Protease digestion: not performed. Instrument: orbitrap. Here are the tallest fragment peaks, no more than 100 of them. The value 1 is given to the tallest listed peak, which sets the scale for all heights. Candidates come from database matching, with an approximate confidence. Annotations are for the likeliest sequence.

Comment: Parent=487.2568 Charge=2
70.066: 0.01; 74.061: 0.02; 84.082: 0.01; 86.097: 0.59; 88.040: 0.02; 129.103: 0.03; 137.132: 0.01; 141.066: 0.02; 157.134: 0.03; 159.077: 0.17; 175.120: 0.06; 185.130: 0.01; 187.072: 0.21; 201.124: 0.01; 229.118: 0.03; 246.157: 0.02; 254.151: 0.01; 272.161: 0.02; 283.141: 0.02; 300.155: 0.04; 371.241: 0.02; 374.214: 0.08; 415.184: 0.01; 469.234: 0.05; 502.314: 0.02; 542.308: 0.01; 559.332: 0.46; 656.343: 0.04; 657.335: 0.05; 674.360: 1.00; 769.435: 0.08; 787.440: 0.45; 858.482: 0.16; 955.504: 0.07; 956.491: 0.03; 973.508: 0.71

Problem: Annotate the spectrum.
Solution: 175.120 [y1 +R] | 246.157 [y2 +A] | 374.214 [y3 +Q] | 502.314 [y4 +K] | 559.332 [y5 +G] | 674.360 [y6 +D] | 787.440 [y7 +I] | 858.482 [y8 +A] | 187.072 [b2 +DA] | 300.155 [b3 +I] | 415.184 [b4 +D] | 542.308 [y5-NH3] | 656.343 [y6-H2O] | 657.335 [y6-NH3] | 769.435 [y7-H2O] | 88.040 [a1] | 159.077 [a2] | 272.161 [a3] | 973.508 [parent] | 157.134 [int(AI-CO)] | 185.130 [int(AI)] | 201.124 [int(ID-CO)] | 229.118 [int(ID)] | 84.082 [imm(K-NH3)] | 86.097 [imm(L/I)]

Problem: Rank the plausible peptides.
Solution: DAIDGKQAR 99%

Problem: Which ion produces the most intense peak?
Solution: The ion y6 gives the peak at m/z 674.360; it corresponds to the last 6 residues (DGKQAR), charge 1+.

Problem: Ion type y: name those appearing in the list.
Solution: y1, y2, y3, y4, y5, y6, y7 and y8.

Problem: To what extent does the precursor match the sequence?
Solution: A theoretical m/z of 487.2567 puts the error at +0.2 ppm.

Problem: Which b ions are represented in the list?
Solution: b2, b3 and b4.